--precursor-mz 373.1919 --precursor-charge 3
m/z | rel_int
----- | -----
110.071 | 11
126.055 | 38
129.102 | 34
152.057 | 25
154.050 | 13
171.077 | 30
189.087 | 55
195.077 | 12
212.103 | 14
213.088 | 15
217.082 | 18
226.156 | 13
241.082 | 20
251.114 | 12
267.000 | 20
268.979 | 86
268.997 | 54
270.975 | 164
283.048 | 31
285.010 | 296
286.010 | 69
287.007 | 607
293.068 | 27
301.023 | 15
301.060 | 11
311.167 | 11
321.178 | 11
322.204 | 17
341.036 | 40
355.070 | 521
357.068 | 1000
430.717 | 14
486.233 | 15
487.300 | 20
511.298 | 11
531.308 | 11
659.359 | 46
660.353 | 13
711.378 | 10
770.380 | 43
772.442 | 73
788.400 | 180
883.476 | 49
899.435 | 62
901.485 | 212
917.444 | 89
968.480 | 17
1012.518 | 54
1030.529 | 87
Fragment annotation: 487.300: y4, 322.204: y5²⁺ +R, 772.442: y6 +E, 901.485: y7 +E, 1030.529: y8 +E, 217.082: b2 +SE, 883.476: y7-H2O, 1012.518: y8-H2O, 189.087: a2
Matches:
  SEEERAQRL, probable, 85%
  SEEERRQIA, unlikely, 5%
More than one sequence is compatible with the scan.
Elemental formula: C44H76N16O18; Theoretical neutral mass: 1116.5523 Da; Bond coverage: 5 of 8; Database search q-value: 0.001; Protein match: Bromodomain-containing protein 4 (BRD4, O60885); Species: Homo sapiens; Precursor neutral mass: 1116.554 Da; Residues whose order the peaks leave open: A6-L9

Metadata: Organism: Homo sapiens. There was no protease digestion in this experiment. Instrument = Orbitrap Ascend.